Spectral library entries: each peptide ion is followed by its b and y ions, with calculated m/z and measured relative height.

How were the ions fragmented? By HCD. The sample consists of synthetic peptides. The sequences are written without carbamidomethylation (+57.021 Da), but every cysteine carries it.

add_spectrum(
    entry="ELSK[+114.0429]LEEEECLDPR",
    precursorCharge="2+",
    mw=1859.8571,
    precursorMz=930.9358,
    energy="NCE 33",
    MZ=np.array([175.119, 243.134, 272.172, 387.199, 572.304, 660.313, 685.388, 789.356, 918.399, 1047.441, 1176.484, 1289.568]),
    height=np.array([5, 2, 100, 1, 2, 3, 2, 4, 6, 10, 16, 14]),
    label=["y1+", "b2+", "y2+", "y3+", "b4+", "y5+", "b5+", "y6+", "y7+", "y8+", "y9+", "y10+"]
)

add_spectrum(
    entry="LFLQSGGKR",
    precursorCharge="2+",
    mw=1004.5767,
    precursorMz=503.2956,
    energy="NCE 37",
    MZ=np.array([175.119, 252.648, 261.160, 303.214, 316.677, 360.235, 373.219, 374.244, 417.257, 446.754, 504.289, 632.347, 745.432, 892.500]),
    height=np.array([29, 1, 64, 2, 4, 3, 10, 3, 18, 6, 83, 84, 100, 20]),
    label=["y1+", "y5++", "b2+", "y2+", "y6++", "y3+", "y7++", "b3+", "y4+", "y8++", "y5+", "y6+", "y7+", "y8+"]
)

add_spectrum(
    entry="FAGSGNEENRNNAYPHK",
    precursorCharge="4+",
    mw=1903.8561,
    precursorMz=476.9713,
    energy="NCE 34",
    MZ=np.array([147.113, 191.116, 219.113, 276.134, 284.172, 363.166, 381.224, 420.188, 534.231, 544.288, 557.281, 588.755, 615.325, 621.802, 645.777, 663.273, 686.324, 743.345, 771.856, 815.372, 843.883]),
    height=np.array([19, 77, 35, 8, 34, 3, 100, 4, 3, 15, 27, 2, 9, 27, 3, 3, 15, 7, 20, 9, 4]),
    label=["y1+", "y3++", "b2+", "b3+", "y2+", "b4+", "y3+", "b5+", "b6+", "y4+", "y9++", "b11++", "y5+", "y10++", "b12++", "b7+", "y11++", "y12++", "y13++", "y14++", "y15++"]
)

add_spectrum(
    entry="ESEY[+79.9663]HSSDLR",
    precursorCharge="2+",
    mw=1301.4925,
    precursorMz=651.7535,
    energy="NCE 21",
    MZ=np.array([175.119, 288.203, 403.230, 479.195, 490.262, 543.716, 577.294, 587.232, 589.154, 714.353, 726.213, 957.383, 1015.304, 1128.388]),
    height=np.array([2, 100, 2, 8, 2, 10, 7, 12, 2, 7, 2, 2, 59, 2]),
    label=["y1+", "y2+", "y3+", "y7++", "y4+", "y8++", "y5+", "y9++", "b4+", "y6+", "b5+", "y7+", "b8+", "b9+"]
)

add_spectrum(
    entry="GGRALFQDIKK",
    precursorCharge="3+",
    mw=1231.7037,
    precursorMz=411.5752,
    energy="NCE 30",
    MZ=np.array([147.113, 194.650, 228.140, 252.163, 271.151, 275.208, 301.674, 316.192, 342.188, 365.703, 388.292, 389.727, 423.217, 455.272, 503.319, 602.341, 631.377, 730.399, 778.446, 845.426, 958.510]),
    height=np.array([13, 8, 5, 4, 9, 27, 9, 3, 15, 2, 22, 6, 2, 100, 39, 42, 21, 2, 6, 14, 2]),
    label=["y1+", "y3++", "b5++", "y4++", "b3+", "y2+", "b6++", "y5++", "b4+", "b7++", "y3+", "y6++", "b8++", "b5+", "y4+", "b6+", "y5+", "b7+", "y6+", "b8+", "b9+"]
)

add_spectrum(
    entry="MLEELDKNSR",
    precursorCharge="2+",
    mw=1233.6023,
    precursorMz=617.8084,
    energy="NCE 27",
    MZ=np.array([245.132, 374.174, 376.194, 431.225, 487.237, 495.746, 503.217, 504.289, 552.288, 619.316, 731.328, 732.400, 861.442, 990.485, 1103.569]),
    height=np.array([58, 25, 17, 17, 17, 92, 25, 42, 75, 58, 17, 50, 58, 100, 8]),
    label=["b2+", "b3+", "y3+", "y7++", "b8++", "y8++", "b4+", "y4+", "y9++", "y5+", "b6+", "y6+", "y7+", "y8+", "y9+"]
)

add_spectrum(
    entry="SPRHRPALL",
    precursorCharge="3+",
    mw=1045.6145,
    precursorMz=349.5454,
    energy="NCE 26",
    MZ=np.array([132.102, 245.186, 317.680, 341.193, 366.207, 401.725, 458.267, 480.299]),
    height=np.array([26, 2, 6, 1, 2, 100, 87, 6]),
    label=["y1+", "y2+", "b5++", "b3+", "b6++", "b7++", "b8++", "y8++"]
)

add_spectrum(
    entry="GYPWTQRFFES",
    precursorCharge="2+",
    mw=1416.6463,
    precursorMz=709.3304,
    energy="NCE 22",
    MZ=np.array([221.092, 235.092, 318.145, 382.161, 592.288, 599.288, 656.809, 685.330, 813.389, 889.432, 914.437, 1036.500, 1100.516, 1183.568, 1197.569]),
    height=np.array([2, 2, 1, 1, 2, 100, 7, 2, 2, 1, 6, 2, 3, 3, 7]),
    label=["b2+", "y2+", "b3+", "y3+", "b9++", "y9++", "b10++", "y5+", "y6+", "b7+", "y7+", "b8+", "y8+", "b9+", "y9+"]
)

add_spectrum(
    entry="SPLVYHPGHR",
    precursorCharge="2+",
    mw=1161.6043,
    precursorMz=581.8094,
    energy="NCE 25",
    MZ=np.array([175.119, 185.092, 298.176, 312.178, 369.199, 383.691, 397.245, 433.225, 466.252, 489.767, 538.293, 560.308, 603.311, 697.367, 766.374, 794.420, 851.441, 865.443, 978.527, 988.500]),
    height=np.array([16, 14, 52, 2, 3, 5, 45, 17, 79, 31, 26, 22, 62, 38, 100, 1, 2, 33, 16, 11]),
    label=["y1+", "b2+", "b3+", "y2+", "y3+", "y6++", "b4+", "y7++", "y4+", "y8++", "y9++", "b5+", "y5+", "b6+", "y6+", "b7+", "b8+", "y7+", "y8+", "b9+"]
)

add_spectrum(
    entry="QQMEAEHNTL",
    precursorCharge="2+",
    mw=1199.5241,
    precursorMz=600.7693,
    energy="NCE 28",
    MZ=np.array([132.102, 233.150, 257.124, 347.193, 388.165, 427.677, 472.711, 484.251, 484.698, 517.208, 535.222, 588.245, 613.294, 684.331, 717.287, 813.374, 854.346, 944.414, 968.389, 1072.473]),
    height=np.array([15, 15, 32, 6, 7, 3, 9, 39, 6, 21, 21, 3, 23, 73, 3, 64, 4, 100, 4, 4]),
    label=["y1+", "y2+", "b2+", "y3+", "b3+", "b7++", "y8++", "y4+", "b8++", "b4+", "b9++", "b5+", "y5+", "y6+", "b6+", "y7+", "b7+", "y8+", "b8+", "y9+"]
)

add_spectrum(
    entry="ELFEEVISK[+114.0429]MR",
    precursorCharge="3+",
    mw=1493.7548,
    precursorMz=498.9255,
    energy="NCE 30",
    MZ=np.array([175.119, 243.134, 274.652, 306.159, 318.168, 374.710, 390.202, 424.245, 488.766, 519.245, 548.297, 553.287, 626.821, 635.329, 648.288, 747.356, 748.413, 847.482, 976.524, 1105.567]),
    height=np.array([6, 6, 2, 16, 13, 10, 3, 4, 2, 6, 17, 2, 4, 100, 8, 3, 41, 10, 10, 2]),
    label=["y1+", "b2+", "y3++", "y2+", "y4++", "y5++", "b3+", "y6++", "y7++", "b4+", "y3+", "y8++", "y9++", "y4+", "b5+", "b6+", "y5+", "y6+", "y7+", "y8+"]
)

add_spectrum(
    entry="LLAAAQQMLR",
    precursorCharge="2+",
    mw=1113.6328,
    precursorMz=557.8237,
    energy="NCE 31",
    MZ=np.array([175.119, 227.175, 288.203, 298.213, 338.184, 369.250, 373.703, 409.221, 419.243, 440.287, 444.740, 501.282, 547.302, 675.361, 746.398, 817.435, 888.472, 1001.556]),
    height=np.array([8, 47, 4, 19, 2, 4, 3, 2, 6, 1, 3, 2, 14, 21, 35, 40, 100, 7]),
    label=["y1+", "b2+", "y2+", "b3+", "y5++", "b4+", "y6++", "y7++", "y3+", "b5+", "y8++", "y9++", "y4+", "y5+", "y6+", "y7+", "y8+", "y9+"]
)

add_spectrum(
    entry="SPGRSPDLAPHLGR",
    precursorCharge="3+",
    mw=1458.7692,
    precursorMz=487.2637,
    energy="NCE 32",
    MZ=np.array([175.119, 185.092, 232.140, 241.645, 290.172, 325.690, 345.224, 349.167, 382.232, 398.215, 405.709, 441.227, 482.283, 485.247, 489.754, 558.283, 579.336, 638.349, 650.373, 686.876, 697.326, 763.457, 810.410, 881.448]),
    height=np.array([4, 3, 6, 24, 88, 7, 23, 20, 9, 5, 18, 9, 26, 3, 1, 2, 100, 9, 12, 5, 50, 3, 25, 34]),
    label=["y1+", "b2+", "y2+", "y4++", "y5++", "y6++", "y3+", "b7++", "y7++", "b4+", "b8++", "b9++", "y4+", "b5+", "b10++", "b11++", "y5+", "y12++", "y6+", "y13++", "b7+", "y7+", "b8+", "b9+"]
)

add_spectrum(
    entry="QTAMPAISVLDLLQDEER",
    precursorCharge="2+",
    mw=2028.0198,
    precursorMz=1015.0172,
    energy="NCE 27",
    MZ=np.array([175.119, 230.114, 301.151, 432.191, 433.204, 548.231, 600.281, 676.290, 713.365, 789.374, 799.425, 864.945, 899.466, 902.458, 1017.485, 1130.569, 1229.637, 1316.669, 1429.753, 1481.803, 1500.790, 1597.843, 1728.884, 1799.921]),
    height=np.array([4, 34, 54, 33, 10, 6, 9, 10, 9, 15, 23, 10, 4, 10, 20, 24, 10, 60, 9, 4, 7, 100, 4, 7]),
    label=["y1+", "b2+", "b3+", "b4+", "y3+", "y4+", "b6+", "y5+", "b7+", "y6+", "y14++", "y15++", "b9+", "y7+", "y8+", "y9+", "y10+", "y11+", "y12+", "b14+", "y13+", "y14+", "y15+", "y16+"]
)